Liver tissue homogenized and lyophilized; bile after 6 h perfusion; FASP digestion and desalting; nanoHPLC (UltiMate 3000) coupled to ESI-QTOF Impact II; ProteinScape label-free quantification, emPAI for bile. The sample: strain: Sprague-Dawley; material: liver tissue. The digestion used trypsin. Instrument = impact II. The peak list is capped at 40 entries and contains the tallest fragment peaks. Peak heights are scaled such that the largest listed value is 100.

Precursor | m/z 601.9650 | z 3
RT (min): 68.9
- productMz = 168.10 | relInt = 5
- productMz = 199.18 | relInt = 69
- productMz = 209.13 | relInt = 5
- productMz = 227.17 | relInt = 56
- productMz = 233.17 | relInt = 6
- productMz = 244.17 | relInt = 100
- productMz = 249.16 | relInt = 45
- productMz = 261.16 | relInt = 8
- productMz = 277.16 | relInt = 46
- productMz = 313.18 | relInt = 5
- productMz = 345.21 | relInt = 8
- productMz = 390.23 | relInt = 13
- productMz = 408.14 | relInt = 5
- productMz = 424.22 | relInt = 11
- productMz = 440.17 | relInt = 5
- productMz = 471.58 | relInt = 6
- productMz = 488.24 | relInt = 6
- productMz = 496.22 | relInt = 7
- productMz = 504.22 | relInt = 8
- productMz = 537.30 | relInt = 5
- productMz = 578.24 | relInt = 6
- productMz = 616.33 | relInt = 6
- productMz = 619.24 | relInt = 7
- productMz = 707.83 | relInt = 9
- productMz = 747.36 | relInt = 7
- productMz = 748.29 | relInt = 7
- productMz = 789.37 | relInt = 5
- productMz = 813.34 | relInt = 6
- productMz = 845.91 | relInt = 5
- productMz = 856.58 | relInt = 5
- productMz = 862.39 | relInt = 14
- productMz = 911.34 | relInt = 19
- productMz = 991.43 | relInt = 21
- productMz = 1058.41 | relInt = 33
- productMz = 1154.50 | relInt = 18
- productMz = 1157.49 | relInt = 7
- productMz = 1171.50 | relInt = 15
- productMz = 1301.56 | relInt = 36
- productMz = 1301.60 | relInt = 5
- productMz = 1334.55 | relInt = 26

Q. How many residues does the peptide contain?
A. 14 residues in total.

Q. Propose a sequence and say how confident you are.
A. ILYLFYEDMKEDPK
Est. probability: 0.99
Not ruled out: none

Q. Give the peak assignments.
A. 244.17 = y2, 488.24 = y4, 616.33 = y5, 747.36 = y6, 862.39 = y7, 991.43 = y8, 496.22 = y8++, 1154.50 = y9, 1301.56 = y10, 707.83 = y11++, 789.37 = y12++, 845.91 = y13++, 227.17 = b2, 390.23 = b3, 199.18 = a2, 261.16 = internal LF, 408.14 = internal YED, 424.22 = internal YLF, 537.30 = internal LYLF